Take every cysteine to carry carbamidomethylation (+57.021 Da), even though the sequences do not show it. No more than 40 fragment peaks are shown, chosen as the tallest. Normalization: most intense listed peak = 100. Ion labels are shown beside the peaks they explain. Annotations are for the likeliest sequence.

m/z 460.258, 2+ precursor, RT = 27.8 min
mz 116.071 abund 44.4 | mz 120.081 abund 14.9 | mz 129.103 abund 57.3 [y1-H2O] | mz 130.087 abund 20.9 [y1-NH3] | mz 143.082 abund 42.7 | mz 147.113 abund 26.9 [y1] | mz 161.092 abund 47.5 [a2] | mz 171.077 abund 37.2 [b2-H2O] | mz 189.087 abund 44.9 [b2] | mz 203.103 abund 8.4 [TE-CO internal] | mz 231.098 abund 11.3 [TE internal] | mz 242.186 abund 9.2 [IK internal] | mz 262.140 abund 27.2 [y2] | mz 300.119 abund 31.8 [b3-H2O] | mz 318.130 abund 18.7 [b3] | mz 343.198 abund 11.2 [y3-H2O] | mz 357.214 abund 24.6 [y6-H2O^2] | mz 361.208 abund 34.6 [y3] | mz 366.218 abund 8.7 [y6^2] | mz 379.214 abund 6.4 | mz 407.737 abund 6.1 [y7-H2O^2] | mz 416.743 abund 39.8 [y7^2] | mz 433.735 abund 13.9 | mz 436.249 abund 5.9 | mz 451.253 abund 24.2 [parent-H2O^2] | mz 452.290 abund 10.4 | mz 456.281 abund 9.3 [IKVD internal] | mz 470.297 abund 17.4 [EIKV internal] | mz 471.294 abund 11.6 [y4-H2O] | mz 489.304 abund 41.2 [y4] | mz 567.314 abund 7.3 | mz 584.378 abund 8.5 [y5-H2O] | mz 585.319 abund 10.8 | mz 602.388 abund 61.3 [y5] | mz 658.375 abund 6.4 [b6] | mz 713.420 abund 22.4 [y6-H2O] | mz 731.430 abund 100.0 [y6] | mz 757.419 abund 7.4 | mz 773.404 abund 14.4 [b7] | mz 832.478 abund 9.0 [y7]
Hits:
1. STEIKVDK (prob. 99%)
Modifications: none
Chemical formula: C39H70N10O15
Intensity explained: 83%
Cleavages seen: 7 of 7
Species: Homo sapiens
Measured neutral mass: 918.501 Da
Order not shown by the fragments: none

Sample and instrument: The sample was prepared from Homo sapiens. Fragmentation was carried out by HCD.